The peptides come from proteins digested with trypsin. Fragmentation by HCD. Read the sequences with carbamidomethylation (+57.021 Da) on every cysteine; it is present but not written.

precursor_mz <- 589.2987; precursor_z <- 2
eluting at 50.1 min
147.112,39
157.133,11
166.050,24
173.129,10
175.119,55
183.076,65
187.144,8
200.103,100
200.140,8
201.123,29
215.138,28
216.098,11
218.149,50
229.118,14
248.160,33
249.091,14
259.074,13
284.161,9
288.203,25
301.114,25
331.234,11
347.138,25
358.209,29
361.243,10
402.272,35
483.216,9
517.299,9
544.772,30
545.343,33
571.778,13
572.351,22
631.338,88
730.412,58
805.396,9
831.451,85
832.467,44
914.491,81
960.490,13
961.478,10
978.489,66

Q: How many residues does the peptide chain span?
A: Length: 11 residues.

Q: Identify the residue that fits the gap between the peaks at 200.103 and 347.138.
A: A difference of 147.035 is observed; it matches methionine (M) with oxidation, residue mass 147.035.

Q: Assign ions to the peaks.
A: 147.11 y1 +K, 218.15 y2 +A, 331.23 y3 +L, 402.27 y4 +A, 517.30 y5 +D, 631.34 y6 +N, 730.41 y7 +V, 831.45 y8 +T, 978.49 y9 +M[Oxidation], 200.10 b2 +AQ, 347.14 b3 +M[Oxidation], 200.14 y2-H2O, 201.12 y2-NH3, 914.49 y9-CH4SO, 960.49 y9-H2O, 961.48 y9-NH3, 544.77 y10-H2O++, 183.08 b2-NH3, 249.09 internal M[Oxidation]T, 301.11 internal NDA

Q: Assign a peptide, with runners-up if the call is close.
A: AQM[Oxidation]TVNDALAK
Probability correct: 0.98
Other possibilities: none close

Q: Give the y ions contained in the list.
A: y1, y2, y3, y4, y5, y6, y7, y8 and y9.

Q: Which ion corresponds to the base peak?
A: You are looking at b2 at m/z 200.103, which corresponds to the first 2 residues (AQ), charge 1+.

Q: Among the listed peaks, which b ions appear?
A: b2 and b3.